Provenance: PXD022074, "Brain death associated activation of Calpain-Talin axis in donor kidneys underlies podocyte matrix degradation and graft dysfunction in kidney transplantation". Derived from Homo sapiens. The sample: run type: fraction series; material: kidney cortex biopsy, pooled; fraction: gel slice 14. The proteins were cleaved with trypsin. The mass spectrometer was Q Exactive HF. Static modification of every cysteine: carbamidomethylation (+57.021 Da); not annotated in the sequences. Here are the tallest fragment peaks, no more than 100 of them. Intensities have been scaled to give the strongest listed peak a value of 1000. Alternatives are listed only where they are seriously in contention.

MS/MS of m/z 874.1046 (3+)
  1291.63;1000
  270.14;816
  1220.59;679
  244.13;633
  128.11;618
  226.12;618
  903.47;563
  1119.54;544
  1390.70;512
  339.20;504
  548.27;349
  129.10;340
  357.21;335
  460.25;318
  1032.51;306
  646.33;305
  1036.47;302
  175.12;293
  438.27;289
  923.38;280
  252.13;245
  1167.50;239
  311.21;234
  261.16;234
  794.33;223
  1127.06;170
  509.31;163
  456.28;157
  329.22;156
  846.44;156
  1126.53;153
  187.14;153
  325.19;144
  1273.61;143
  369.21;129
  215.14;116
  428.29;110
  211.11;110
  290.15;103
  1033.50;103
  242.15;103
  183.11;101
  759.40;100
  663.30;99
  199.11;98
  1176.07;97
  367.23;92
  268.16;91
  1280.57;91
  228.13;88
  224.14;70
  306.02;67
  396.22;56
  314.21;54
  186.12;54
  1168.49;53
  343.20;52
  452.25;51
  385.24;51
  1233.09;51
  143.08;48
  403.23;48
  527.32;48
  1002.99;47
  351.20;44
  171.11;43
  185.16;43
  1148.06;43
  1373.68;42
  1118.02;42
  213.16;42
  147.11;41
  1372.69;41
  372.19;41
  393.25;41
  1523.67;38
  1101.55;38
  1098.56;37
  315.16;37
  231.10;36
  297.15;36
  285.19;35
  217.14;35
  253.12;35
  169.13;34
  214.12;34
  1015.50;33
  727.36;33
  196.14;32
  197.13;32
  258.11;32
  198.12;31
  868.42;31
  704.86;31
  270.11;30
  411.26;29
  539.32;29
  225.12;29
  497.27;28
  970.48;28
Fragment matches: 147.11 = y1, 261.16 = y2, 548.27 = y5, 663.30 = y6, 794.33 = y7, 923.38 = y8, 1036.47 = y9, 1167.50 = y10, 1280.57 = y11, 704.86 = y12(2+), 1126.53 = y19(2+), 1176.07 = y20(2+), 1233.09 = y21(2+), 270.14 = b2, 369.21 = b3, 727.36 = b6, 129.10 = y1-18, 244.13 = y2-17, 372.19 = y3-18, 1390.70 = y12-18, 1002.99 = y17-17(2+), 1118.02 = y19-17(2+), 252.13 = b2-18, 253.12 = b2-17, 351.20 = b3-18, 452.25 = b4-18, 970.48 = b16-18(2+), 128.11 = a1, 242.15 = a2, 868.42 = precursor-17(3+), 297.15 = int NVT-18, 315.16 = int NVT, 357.21 = int KID
Candidate sequences:
  (ac)-LNVTEQEKIDKLMIEMDGTENK	strong, 85%
Mods: acetylation on the N-terminus
Elemental formula: C110H186N28O41S2
Theoretical neutral mass: 2619.2772 Da
Matched intensity: 40%
Cleavages seen: 14 of 21
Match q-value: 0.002
Source protein: Alpha-enolase (ENO1, P06733)
Protein positions: 82-103
Protein's organism: Homo sapiens
Residues whose order the peaks leave open: T4-Q6, E7-D10, G18-E20